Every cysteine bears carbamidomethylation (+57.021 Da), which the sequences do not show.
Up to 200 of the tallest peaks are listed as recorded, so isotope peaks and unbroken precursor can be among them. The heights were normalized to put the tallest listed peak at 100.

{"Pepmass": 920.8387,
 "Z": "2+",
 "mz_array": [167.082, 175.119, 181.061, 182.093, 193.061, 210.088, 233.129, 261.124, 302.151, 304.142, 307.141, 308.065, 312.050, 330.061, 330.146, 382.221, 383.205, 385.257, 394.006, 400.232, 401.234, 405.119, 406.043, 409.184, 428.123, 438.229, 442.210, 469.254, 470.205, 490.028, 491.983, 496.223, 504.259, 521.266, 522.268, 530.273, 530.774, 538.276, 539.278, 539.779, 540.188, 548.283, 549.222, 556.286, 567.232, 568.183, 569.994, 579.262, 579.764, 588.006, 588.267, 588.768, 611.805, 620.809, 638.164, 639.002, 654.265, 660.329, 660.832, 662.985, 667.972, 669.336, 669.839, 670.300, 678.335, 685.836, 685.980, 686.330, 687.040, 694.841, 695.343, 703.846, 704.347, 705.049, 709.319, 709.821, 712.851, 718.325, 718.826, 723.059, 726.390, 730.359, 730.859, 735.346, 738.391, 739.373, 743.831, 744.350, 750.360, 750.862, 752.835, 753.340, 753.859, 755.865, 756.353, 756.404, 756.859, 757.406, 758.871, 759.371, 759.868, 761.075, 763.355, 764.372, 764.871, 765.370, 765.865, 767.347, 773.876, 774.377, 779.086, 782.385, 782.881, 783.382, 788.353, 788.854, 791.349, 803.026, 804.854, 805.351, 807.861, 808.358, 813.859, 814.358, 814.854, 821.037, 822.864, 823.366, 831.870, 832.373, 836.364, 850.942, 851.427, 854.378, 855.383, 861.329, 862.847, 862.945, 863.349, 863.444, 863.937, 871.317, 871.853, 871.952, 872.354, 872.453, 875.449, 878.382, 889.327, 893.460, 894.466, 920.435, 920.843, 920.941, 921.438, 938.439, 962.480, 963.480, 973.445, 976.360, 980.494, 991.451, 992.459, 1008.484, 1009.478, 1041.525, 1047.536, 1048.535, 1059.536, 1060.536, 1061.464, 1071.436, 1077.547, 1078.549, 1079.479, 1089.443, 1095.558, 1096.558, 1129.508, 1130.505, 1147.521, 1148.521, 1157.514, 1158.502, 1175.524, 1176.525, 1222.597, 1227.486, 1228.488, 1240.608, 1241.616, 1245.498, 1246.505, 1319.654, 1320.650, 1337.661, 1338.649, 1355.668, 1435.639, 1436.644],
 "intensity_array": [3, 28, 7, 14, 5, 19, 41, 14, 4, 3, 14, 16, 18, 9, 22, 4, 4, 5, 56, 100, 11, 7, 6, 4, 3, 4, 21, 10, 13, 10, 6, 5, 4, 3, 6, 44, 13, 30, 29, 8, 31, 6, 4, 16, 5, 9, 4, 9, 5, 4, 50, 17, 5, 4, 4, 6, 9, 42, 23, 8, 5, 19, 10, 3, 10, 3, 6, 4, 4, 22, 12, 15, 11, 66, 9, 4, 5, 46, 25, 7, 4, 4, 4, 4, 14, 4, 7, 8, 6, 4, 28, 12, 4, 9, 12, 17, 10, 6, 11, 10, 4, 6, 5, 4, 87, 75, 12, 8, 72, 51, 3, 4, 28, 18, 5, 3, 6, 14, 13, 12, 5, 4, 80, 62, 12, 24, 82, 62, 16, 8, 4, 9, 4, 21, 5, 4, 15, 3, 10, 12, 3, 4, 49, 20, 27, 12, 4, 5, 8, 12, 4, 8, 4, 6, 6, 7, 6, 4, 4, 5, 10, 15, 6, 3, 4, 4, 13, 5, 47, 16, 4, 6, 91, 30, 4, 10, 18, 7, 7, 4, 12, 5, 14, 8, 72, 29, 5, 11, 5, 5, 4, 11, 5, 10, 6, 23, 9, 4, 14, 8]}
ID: S[Phospho]AS[Phospho]PYPSHSLSS[Phospho]PQR 0.98
PTMs: phosphorylation on S1, phosphorylation on S3 and phosphorylation on S12 | Mass error: -0.2 ppm | Neutral mass: 1839.663 Da | Order not shown by the fragments: S1-S3, P4-Y5, P6-S7, P13-Q14
Fragment annotation:
m/z 175.119: y1
m/z 308.065: b3-H3PO4
m/z 382.221: y3-H2O
m/z 383.205: y3-NH3
m/z 400.232: y3
m/z 401.234: y3 M+1
m/z 405.119: b4-H3PO4
m/z 406.043: b3
m/z 409.184: PSHS internal
m/z 428.123: S[Phospho]PY internal
m/z 469.254: y4-H3PO4
m/z 496.223: y8++
m/z 522.268: PSHSL internal
m/z 549.222: y4-H2O
m/z 556.286: y5-H3PO4
m/z 567.232: y4
m/z 568.183: b5-H3PO4
m/z 579.262: y10-H2O++
m/z 579.764: y10-H2O++ M+1
m/z 588.267: y10++
m/z 588.768: y10++ M+1
m/z 620.809: y11-H3PO4++
m/z 654.265: y5
m/z 669.336: y12-H3PO4++
m/z 669.839: y12-H3PO4++ M+1
m/z 709.319: y12-H2O++
m/z 709.821: y12-H2O++ M+1
m/z 718.325: y12++
m/z 718.826: y12++ M+1
m/z 752.835: y13-H3PO4++
m/z 753.340: y13-H3PO4++ M+1
m/z 756.404: y7-H3PO4
m/z 757.406: y7-H3PO4 M+1
m/z 767.347: y6
m/z 788.353: y14-H3PO4++
m/z 788.854: y14-H3PO4++ M+1
m/z 836.364: y7-H2O
m/z 854.378: y7
m/z 855.383: y7 M+1
m/z 871.853: precursor-H3PO4++
m/z 872.354: precursor-H3PO4++ M+1
m/z 889.327: b8-H3PO4
m/z 893.460: y8-H3PO4
m/z 894.466: y8-H3PO4 M+1
m/z 920.843: precursor++
m/z 976.360: b9-H3PO4
m/z 980.494: y9-H3PO4
m/z 1077.547: y10-H3PO4
m/z 1078.549: y10-H3PO4 M+1
m/z 1089.443: b10-H3PO4
m/z 1157.514: y10-H2O
m/z 1158.502: y10-NH3
m/z 1175.524: y10
m/z 1176.525: y10 M+1
m/z 1240.608: y11-H3PO4
m/z 1241.616: y11-H3PO4 M+1
m/z 1337.661: y12-H3PO4
m/z 1338.649: y12-H3PO4 M+1
m/z 1435.639: y12
m/z 1436.644: y12 M+1

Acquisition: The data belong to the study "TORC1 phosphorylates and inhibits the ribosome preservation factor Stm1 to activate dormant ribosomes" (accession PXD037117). The study's record names Saccharomyces cerevisiae and Homo sapiens. Sample details: extract: phosphopeptides (Fe(III)-IMAC enrichment). Tandem mass spectra were obtained on Orbitrap Fusion Lumos.